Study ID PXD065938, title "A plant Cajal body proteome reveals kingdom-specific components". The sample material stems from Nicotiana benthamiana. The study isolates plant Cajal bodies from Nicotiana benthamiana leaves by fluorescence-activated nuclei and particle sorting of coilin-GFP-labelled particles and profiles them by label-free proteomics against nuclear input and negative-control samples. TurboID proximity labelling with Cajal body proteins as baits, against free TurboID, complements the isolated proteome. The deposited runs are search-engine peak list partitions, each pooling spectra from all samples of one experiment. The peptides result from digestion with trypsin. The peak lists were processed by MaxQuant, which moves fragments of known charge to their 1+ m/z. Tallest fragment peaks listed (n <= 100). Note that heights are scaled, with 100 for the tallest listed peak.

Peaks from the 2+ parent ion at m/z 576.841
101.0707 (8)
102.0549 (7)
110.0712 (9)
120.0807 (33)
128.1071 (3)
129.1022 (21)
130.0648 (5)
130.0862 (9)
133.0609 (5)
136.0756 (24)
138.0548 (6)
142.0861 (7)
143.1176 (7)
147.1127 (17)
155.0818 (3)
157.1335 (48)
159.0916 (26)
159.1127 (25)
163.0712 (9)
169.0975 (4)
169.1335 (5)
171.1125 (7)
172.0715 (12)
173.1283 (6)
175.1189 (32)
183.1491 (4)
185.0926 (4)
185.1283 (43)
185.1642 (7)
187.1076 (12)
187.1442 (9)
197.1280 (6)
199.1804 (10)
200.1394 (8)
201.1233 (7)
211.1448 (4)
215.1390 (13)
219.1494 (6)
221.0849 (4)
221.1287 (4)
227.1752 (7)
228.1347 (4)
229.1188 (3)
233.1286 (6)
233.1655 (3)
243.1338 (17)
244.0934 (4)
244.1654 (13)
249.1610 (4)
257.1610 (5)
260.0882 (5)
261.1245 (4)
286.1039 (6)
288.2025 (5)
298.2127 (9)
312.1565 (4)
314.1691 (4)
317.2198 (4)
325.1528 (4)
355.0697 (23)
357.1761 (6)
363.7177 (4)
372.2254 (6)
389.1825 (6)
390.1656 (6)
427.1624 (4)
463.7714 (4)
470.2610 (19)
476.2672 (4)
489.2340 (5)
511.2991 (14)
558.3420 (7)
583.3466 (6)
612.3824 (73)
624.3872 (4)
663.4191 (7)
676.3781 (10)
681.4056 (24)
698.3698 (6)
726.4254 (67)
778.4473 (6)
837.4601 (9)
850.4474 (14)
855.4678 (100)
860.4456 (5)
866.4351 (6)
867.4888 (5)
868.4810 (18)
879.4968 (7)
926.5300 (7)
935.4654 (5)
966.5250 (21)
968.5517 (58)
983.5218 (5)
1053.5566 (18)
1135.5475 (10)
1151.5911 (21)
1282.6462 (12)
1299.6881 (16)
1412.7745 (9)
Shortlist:
1) ALIENPNLIR [99%]
Modifications: none
Chemical formula: C51H89N15O15
Theoretical neutral mass: 1151.6663 Da
Intensity explained: 39%
Assignments:
* 175.12 = y1
* 288.20 = y2
* 612.38 = y5
* 726.43 = y6
* 363.72 = y6++
* 855.47 = y7
* 968.55 = y8
* 185.13 = b2
* 298.21 = b3
* 837.46 = y7-H2O
* 476.27 = y8-NH3++
* 157.13 = a2
* 357.18 = int. IEN
* 470.26 = int. LIEN
* 102.05 = immonium E